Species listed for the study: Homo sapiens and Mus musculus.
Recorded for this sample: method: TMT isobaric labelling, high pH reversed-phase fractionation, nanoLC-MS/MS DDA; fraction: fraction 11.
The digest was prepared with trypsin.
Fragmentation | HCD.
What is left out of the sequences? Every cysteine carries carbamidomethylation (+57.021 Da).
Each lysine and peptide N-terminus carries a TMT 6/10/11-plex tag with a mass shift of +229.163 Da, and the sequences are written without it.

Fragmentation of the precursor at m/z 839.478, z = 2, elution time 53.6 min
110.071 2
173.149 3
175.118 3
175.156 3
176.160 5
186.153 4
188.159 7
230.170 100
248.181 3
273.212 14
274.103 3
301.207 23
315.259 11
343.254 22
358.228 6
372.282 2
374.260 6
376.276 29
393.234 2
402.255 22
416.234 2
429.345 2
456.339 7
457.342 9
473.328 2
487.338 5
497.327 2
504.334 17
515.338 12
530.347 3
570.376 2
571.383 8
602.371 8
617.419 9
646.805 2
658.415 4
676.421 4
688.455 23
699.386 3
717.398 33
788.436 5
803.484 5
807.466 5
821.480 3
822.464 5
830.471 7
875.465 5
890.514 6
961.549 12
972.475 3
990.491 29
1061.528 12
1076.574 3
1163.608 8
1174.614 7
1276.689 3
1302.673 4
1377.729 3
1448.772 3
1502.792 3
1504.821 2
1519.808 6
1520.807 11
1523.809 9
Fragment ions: 230.170: cleaved tag, 273.212: a1, 274.103: internal SDA, 301.207: b1, 374.260: a2, 376.276: y1, 402.255: b2, 497.327: b3-18, 504.334: y2, 515.338: b3, 602.371: b4, 617.419: y3, 688.455: y4, 699.386: b5-18, 717.398: b5, 788.436: b6, 803.484: y5, 830.471: precursor-18^2, 875.465: b7, 890.514: y6, 961.549: y7, 972.475: b8-18, 990.491: b8, 1061.528: b9, 1076.574: y8, 1163.608: y9, 1174.614: b10, 1276.689: y10, 1302.673: b11, 1377.729: y11
Top hit: ATLSDASDALQK
Match confidence: 99%
Also possible: n/a
Chemical formula: C66[13C]8H126N16[15N]2O25
Intensity explained: 71%
Backbone bonds with an ion: 11 of 11
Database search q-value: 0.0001
From protein: Teashirt homolog 3 (Tshz3, Q8CGV9)
Position in protein: 343-354
Taxon: Mus musculus
Order taken from the database: none